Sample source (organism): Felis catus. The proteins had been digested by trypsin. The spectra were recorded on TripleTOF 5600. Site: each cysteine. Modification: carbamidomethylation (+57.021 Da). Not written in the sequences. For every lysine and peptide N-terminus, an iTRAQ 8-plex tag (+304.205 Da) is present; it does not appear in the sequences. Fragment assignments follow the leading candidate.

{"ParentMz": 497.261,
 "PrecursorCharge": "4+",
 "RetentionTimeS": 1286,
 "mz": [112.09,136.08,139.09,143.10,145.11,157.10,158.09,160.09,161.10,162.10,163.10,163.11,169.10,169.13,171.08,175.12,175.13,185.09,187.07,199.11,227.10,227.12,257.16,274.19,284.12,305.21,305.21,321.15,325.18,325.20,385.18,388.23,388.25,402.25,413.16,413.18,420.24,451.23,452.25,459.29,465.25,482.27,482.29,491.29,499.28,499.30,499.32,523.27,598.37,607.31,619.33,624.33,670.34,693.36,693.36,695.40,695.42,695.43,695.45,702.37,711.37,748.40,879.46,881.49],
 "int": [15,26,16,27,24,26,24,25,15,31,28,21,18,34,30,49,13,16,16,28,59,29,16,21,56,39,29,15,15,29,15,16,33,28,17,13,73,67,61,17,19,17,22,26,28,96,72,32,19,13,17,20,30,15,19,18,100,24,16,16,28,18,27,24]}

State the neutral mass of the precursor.
1985.015 Da [(m/z − 1.00728) × 4].

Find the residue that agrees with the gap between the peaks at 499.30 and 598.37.
That is a gap of 99.07, so it matches valine (V) (residue mass 99.07).

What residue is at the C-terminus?
R = arginine.

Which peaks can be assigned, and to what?
175.12	y1
402.25	y3
499.30	y4
598.37	y5
695.42	y6
881.49	y8
452.25	b1
523.27	b2
624.33	b3
711.37	b4
879.46	b6
158.09	y1-17
257.16	y2-17
482.27	y4-17
693.36	b4-18
284.12	int. PEG
112.09	immonium R-17
305.21	intact tag

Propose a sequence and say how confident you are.
M[Oxidation]ATSPAPEGEPVPQVR - confident, 99%

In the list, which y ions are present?
y1, y3, y4, y5, y6 and y8.

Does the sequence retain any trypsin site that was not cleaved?
No missed sites.